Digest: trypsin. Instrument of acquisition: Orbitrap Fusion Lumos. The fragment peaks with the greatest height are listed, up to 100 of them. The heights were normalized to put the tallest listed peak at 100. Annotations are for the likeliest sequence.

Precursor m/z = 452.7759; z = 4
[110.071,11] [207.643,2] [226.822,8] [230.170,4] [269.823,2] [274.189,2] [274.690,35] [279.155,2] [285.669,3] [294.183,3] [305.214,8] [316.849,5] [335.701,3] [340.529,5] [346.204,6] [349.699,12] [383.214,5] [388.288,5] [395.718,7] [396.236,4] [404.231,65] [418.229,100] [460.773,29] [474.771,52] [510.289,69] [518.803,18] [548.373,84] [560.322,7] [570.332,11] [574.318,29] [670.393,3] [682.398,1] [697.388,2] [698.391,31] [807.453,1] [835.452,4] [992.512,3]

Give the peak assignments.
imm. H (110.071); y(2) 2+ (274.690); b(4) 3+ (279.155); b(2) 2+ (285.669); whole tag (305.214); b(5) 3+ (316.849); b(6) 3+ (340.529); b(3) 2+ (349.699); b(7) 3+ (383.214); b(4) 2+ (418.229); b(5) 2+ (474.771); b(6) 2+ (510.289); y(2) (548.373); b(2) (570.332); b(7) 2+ (574.318); a(3) (670.393); b(3) (698.391); a(4) (807.453); b(4) (835.452)

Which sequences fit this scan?
  [TMTpro]-HQQHLAQLPK[TMTpro] (0.99)

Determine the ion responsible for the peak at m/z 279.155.
m/z 279.155 corresponds to b(4) 3+, i.e. the first 4 residues (HQQH), charge 3+.

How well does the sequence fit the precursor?
Error +1.7 ppm vs. calculated m/z 452.7751.

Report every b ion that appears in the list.
b2, b3, b4, b5, b6 and b7.

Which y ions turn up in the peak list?
y2.